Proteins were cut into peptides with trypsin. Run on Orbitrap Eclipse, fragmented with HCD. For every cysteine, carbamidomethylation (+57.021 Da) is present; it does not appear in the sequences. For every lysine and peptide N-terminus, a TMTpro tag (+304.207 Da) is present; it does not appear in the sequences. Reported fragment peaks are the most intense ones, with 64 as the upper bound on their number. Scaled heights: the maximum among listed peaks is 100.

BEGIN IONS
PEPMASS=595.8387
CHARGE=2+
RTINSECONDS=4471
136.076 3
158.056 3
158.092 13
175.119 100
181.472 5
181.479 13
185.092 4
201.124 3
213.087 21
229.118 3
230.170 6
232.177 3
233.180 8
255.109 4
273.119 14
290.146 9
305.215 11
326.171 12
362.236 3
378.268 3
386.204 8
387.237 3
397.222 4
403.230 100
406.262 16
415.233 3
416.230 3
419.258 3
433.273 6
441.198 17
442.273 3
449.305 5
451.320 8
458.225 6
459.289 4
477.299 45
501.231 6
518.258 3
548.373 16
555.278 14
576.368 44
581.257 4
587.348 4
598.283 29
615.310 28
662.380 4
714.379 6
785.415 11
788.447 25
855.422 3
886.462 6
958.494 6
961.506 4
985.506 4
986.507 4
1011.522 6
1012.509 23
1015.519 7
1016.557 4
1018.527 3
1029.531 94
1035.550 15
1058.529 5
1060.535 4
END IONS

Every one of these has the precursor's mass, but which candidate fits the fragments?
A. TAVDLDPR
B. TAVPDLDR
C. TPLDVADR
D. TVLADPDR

B: TAVPDLDR.

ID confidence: 0.99
What each peak is: 158.092 (y1-NH3), 175.119 (y1), 185.092 (int. PD-CO), 201.124 (int. DL-CO), 213.087 (int. PD), 229.118 (int. DL), 273.119 (y2-NH3), 290.146 (y2), 305.215 (cleaved tag), 326.171 (int. PDL), 378.268 (a1), 386.204 (y3-NH3), 403.230 (y3), 406.262 (b1), 441.198 (int. PDLD), 449.305 (a2), 459.289 (b2-H2O), 477.299 (b2), 501.231 (y4-NH3), 518.258 (y4), 548.373 (a3), 576.368 (b3), 598.283 (y5-NH3), 615.310 (y5), 714.379 (y6), 785.415 (y7), 788.447 (b5), 1016.557 (b7)